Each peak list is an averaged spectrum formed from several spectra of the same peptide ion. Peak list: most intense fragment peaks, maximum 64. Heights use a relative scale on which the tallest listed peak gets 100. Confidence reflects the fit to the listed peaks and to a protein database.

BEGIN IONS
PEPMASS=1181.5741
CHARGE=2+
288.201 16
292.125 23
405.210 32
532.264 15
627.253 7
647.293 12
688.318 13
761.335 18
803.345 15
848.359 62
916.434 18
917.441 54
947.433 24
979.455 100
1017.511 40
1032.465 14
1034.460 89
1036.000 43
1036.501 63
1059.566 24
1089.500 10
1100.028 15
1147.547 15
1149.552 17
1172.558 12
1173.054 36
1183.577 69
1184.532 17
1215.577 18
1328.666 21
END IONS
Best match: YQLPGEDLDALISVSNDEDLR (confidence 0.99)
Modifications: none | Explained intensity: 73% | Cleavages seen: 14 of 20 | Stretches of unproven order: P4-E6, D9-L11, E18-D19, L20-R21
Annotation: y2 (288.20), b2 (292.13), b3 (405.21), y4 (532.26), int. PGEDLD (627.25), y5 (647.29), b6 (688.32), y6 (761.34), b7 (803.35), y7 (848.36), b8 (916.43), y8 (947.43), y18++ (979.46), y9 (1034.46), y19++ (1036.00), y19++ iso1 (1036.50), y20++ (1100.03), y10 (1147.55), precursor-H2O++ (1172.56), precursor-NH3++ (1173.05), b11 (1215.58), b12 (1328.67)

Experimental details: Taxonomy: Zea mays. Peptides were fragmented with CID.